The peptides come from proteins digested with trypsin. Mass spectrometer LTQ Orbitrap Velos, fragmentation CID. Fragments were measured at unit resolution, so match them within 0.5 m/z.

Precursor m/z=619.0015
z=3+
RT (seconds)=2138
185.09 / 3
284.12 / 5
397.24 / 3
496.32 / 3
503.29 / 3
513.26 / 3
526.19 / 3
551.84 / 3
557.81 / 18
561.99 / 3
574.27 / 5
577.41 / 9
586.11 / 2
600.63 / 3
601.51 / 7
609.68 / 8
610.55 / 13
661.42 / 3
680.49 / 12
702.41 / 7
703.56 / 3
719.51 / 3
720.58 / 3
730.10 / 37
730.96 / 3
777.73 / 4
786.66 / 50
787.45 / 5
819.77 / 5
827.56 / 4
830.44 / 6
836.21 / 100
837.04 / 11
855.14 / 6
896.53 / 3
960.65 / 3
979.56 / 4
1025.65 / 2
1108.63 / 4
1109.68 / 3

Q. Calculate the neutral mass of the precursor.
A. Using (m/z − 1.00728) × 3, the mass is 1853.983 Da.

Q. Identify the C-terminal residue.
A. Lysine (K).

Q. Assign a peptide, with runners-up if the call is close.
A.
1. AIVIVDREEGAQENLAK - secure

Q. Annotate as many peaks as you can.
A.
  185.09 b2
  284.12 b3
  397.24 b4
  496.32 b5
  513.26 b9(2+)
  557.81 y15(3+)
  574.27 y5
  577.41 b11(2+)
  680.49 y12(2+)
  702.41 y6
  703.56 y6 13C
  730.10 y13(2+)
  786.66 y14(2+)
  830.44 y8
  836.21 y15(2+)
  855.14 b16(2+)
  896.53 b8
  1025.65 b9

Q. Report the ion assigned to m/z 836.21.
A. What appears at m/z 836.21 is y15(2+), namely the last 15 residues (VIVDREEGAQENLAK), charge 2+.